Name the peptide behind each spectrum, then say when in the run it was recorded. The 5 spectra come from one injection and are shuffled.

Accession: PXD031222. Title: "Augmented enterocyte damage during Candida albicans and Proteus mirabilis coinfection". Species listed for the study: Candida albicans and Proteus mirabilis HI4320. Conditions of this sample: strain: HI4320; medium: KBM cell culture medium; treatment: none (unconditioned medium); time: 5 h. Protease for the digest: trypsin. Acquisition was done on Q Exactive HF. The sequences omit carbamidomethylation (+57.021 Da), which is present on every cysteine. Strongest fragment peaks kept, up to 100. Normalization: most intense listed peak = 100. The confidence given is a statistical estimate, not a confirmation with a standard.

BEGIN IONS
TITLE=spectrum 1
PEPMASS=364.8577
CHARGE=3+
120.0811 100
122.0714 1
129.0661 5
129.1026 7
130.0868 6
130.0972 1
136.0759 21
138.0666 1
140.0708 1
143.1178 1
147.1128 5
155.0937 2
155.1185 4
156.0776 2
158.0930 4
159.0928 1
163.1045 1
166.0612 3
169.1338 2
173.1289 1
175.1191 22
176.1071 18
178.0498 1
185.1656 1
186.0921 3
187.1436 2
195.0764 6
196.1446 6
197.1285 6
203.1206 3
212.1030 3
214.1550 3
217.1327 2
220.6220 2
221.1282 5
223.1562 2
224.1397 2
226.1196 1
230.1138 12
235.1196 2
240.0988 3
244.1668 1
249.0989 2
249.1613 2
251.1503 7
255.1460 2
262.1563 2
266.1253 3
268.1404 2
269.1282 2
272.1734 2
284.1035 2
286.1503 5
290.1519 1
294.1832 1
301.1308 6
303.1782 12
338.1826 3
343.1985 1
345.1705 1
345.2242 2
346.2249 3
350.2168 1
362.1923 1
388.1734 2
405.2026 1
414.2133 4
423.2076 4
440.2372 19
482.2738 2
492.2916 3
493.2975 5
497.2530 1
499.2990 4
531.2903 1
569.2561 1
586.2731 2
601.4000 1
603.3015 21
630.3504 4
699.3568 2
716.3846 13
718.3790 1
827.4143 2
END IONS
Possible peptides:
- FTQLYHQR (prob. 99%)
Fragment matches: F immonium 120.0811, y1 175.1191, y4 603.3015, Y immonium 136.0759, y3 440.2372, y5 716.3846, y2 303.1782, internal-TQ 230.1138, internal-YH 301.1308, y2-NH3 286.1503, a2 221.1282, y3-NH3 423.2076, y6-NH3++ 414.2133, y1-NH3 158.0930, internal-HQ 266.1253, internal-TQ-H2O 212.1030, y4-NH3 586.2731, y6-NH3 827.4143, y3++ 220.6220, y5-NH3 699.3568, internal-TQL 343.1985
tR = 23.8 min

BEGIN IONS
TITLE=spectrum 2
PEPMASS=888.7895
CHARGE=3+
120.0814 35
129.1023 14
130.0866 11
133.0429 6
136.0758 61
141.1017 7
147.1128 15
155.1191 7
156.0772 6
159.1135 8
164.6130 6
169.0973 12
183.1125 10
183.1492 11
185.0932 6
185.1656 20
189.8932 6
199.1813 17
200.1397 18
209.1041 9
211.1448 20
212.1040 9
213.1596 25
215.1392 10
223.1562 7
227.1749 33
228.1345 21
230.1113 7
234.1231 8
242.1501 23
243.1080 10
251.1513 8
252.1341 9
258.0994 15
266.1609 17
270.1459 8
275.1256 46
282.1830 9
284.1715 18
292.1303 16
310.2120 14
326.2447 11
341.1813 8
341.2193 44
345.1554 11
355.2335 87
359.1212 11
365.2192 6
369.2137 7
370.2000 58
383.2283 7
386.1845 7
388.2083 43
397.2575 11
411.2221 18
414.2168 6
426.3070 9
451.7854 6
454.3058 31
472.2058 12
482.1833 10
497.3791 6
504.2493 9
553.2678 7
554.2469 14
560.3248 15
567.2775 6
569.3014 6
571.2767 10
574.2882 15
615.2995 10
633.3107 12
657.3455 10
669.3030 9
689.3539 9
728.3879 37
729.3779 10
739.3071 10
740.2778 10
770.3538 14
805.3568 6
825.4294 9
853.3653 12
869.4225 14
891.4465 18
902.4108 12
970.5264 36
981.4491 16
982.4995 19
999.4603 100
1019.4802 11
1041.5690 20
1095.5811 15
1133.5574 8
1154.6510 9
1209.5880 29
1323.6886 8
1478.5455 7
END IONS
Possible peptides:
- HHIPTAAYQNFTEIAPALEYLHK (prob. 99%)
Fragment matches: Y immonium 136.0758, b3-H2O 370.2000, b2 275.1256, b3 388.2083, b7 728.3879, y8 970.5264, F immonium 120.0814, y9 1041.5690, b8 891.4465, internal-EIAP 411.2221, y2 284.1715, y2-H2O 266.1609, y1 147.1128, internal-PALEY 574.2882, y4 560.3248, y1-H2O 129.1023, y1-NH3 130.0866, y3 397.2575, b6 657.3455, internal-PTA-H2O 252.1341, internal-IAP 282.1830, y5 689.3539, y10 1154.6510, internal-PTA 270.1459, b10 1133.5574, internal-PTAA 341.1813, internal-IPTA 383.2283, b10++ 567.2775
Likely also present: ILQVLPLPPGDDEELK (2+), giving b2 227.1749, b3 355.2335, b4 454.3058, y5 633.3107, y7 805.3568, y8 902.4108, y9 999.4603
tR = 143.5 min

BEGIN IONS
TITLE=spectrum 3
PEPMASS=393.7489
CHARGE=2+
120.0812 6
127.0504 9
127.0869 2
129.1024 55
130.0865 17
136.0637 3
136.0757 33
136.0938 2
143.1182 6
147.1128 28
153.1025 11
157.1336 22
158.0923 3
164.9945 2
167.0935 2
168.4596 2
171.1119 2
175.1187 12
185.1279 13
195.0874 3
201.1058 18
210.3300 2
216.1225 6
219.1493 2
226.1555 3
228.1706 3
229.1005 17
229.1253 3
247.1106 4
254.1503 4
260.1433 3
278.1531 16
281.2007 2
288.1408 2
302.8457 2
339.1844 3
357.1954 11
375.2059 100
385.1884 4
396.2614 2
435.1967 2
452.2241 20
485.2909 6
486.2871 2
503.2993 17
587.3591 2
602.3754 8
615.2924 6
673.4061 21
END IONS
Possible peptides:
- IAVKPMK (prob. 99%)
Fragment matches: y3 375.2059, y1-H2O 129.1024, y1 147.1128, a2 157.1336, y6 673.4061, internal-PM-CO 201.1058, y4 503.2993, y1-NH3 130.0865, internal-PM 229.1005, y2 278.1531, b2 185.1279, y3-H2O 357.1954, y5 602.3754, internal-AV-CO 143.1182, y4-H2O 485.2909, internal-VK 228.1706, y2-H2O 260.1433, internal-KP 226.1555, internal-AVKP 396.2614, internal-AV 171.1119
tR = 19.6 min

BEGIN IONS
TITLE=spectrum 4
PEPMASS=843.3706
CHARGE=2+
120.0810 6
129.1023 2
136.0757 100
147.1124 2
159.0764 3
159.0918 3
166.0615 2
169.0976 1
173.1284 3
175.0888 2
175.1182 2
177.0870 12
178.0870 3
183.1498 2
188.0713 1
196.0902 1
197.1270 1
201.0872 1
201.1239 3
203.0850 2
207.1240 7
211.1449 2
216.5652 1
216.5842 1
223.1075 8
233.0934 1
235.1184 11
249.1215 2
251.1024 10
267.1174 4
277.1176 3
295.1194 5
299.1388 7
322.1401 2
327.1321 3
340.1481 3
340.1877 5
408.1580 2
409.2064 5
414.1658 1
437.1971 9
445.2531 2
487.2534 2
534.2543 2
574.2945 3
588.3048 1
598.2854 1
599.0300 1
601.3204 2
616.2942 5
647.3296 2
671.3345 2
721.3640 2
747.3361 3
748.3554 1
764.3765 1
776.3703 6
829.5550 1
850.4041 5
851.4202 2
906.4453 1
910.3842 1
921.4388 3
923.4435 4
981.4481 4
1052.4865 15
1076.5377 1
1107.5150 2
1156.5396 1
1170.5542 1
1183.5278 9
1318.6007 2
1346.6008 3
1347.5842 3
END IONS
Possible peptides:
- MAPHPLEFEMYYSA (prob. 99%)
Fragment matches: Y immonium 136.0757, b9 1052.4865, y2 177.0870, internal-PH 235.1184, internal-YS 251.1024, b4 437.1971, b10 1183.5278, internal-YS-CO 223.1075, internal-PH-CO 207.1240, internal-YY-CO 299.1388, F immonium 120.0810, b7 776.3703, internal-PLEFE 616.2942, internal-PLE 340.1877, b8 923.4435, internal-PLEFEM 747.3361, y2-H2O 159.0764, b11 1346.6008, internal-PHPLE 574.2945, internal-EF 277.1176, y3 340.1481, internal-YY 327.1321, internal-PHPLEF 721.3640, internal-PL-CO 183.1498, internal-PL 211.1449, a2 175.0888, internal-PLEF 487.2534, a11 1318.6007, internal-PHPL 445.2531, y3-H2O 322.1401, b5 534.2543, b6 647.3296, b2 203.0850, internal-EF-CO 249.1215, internal-FEM 408.1580, internal-YS-H2O 233.0934, internal-YYS 414.1658, internal-AP 169.0976
tR = 135.3 min

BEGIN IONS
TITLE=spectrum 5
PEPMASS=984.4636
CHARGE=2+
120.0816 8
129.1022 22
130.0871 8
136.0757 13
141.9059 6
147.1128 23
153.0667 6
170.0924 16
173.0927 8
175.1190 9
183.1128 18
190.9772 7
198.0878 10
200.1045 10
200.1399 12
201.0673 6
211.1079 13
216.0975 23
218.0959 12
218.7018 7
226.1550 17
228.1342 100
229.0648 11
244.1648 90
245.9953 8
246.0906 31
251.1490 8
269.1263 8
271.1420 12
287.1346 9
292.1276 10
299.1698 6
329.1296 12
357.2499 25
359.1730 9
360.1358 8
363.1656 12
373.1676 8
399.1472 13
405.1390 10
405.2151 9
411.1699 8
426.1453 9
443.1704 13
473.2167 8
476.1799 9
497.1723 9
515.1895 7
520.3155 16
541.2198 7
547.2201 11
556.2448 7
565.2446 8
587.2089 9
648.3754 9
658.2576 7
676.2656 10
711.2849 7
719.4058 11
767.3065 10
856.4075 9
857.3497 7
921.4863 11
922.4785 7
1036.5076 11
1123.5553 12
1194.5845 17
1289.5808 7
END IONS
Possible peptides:
- INMNTAEASDMAAQYLPK (prob. 99%)
Fragment matches: b2 228.1342, y2 244.1648, internal-NM 246.0906, y3 357.2499, internal-NT 216.0975, y1 147.1128, y1-H2O 129.1022, y2-H2O 226.1550, y11 1194.5845, y4 520.3155, Y immonium 136.0757, b2-NH3 211.1079, internal-AQY 363.1656, y10 1123.5553, internal-AAQ 271.1420, a2 200.1399, internal-NM-CO 218.0959, y8 921.4863, y6 719.4058, y9 1036.5076, internal-QY 292.1276, internal-NT-H2O 198.0878, internal-AQ 200.1045, b3 359.1730, y5 648.3754, internal-QYL 405.2151, internal-NTA 287.1346, internal-NTA-H2O 269.1263, internal-NMN 360.1358, b4 473.2167, internal-TA 173.0927, y1-NH3 130.0871, b5-H2O 556.2448
tR = 133.5 min